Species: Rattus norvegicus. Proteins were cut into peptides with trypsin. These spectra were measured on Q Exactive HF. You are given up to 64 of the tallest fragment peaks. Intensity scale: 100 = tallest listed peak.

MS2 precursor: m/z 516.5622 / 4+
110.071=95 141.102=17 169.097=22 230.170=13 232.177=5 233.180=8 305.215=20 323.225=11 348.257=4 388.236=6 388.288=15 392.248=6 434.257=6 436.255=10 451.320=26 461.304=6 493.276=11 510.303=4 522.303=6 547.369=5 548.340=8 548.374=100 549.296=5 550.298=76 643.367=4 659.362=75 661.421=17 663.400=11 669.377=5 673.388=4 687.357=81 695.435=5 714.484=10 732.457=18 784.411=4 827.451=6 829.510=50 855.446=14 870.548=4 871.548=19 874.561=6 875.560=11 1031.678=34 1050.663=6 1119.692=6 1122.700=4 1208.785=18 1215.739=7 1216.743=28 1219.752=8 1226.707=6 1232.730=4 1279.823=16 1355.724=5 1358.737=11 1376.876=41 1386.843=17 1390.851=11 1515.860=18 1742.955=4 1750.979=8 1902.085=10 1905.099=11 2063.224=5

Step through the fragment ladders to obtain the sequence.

A precursor at m/z 516.5622 with charge 4+ means a neutral mass of 2062.220 Da.

y ladder from the C-terminus, baseline water + proton = 19.018:
y1 451.320: +432.302 = K(+304.21)
y2 548.374: +97.054 = P
y3 663.400: +115.026 = D
y5 1208.785: +545.385 = a gap, perhaps K(+304.21) + L/I
y6 1279.823: +71.038 = A
y7 1376.876: +97.053 = P
From: last y ion; to: whole peptide (MH+); difference: 686.35 = a gap, not read here

Take a proton (1.007) as the start and read the b series from the N-terminus:
b1 436.255: +435.248 = M with the terminal +304.21
b2 493.276: +57.021 = G
b3 550.298: +57.022 = G
b4 687.357: +137.059 = H
b5 784.411: +97.054 = P
b6 855.446: +71.035 = A
b(n) 1515.860: +660.414 = a gap, not read here
From the final b ion to the full peptide (MH+, water subtracted): 529.36 = a gap, perhaps K(+304.21) + P

Together the steps give [TMTpro]-MGGHPA[gap 545.385]DPK[TMTpro], with each open stretch written as its mass.

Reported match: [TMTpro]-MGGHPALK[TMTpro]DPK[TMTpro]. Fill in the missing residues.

LK[TMTpro] accounts for the 545.385 gap (calc. 545.386).
Calculated mass 2062.218 Da; observed 2062.220 Da.

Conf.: confident
Assignments: imm H (110.071), internal PA-CO (141.102), internal PA (169.097), cleaved tag (305.215), b1 (436.255), y1 (451.320), b2 (493.276), a3 (522.303), internal K[TMTpro]D (548.340), y2 (548.374), b3 (550.298), a4 (659.362), internal LK[TMTpro]D (661.421), y3 (663.400), b4 (687.357), internal PALK[TMTpro] (714.484), internal ALK[TMTpro]D (732.457), b5 (784.411), a6 (827.451), internal PALK[TMTpro]D (829.510), b6 (855.446), y5 (1208.785), y6 (1279.823), y7 (1376.876), b9 (1515.860), parent (2063.224)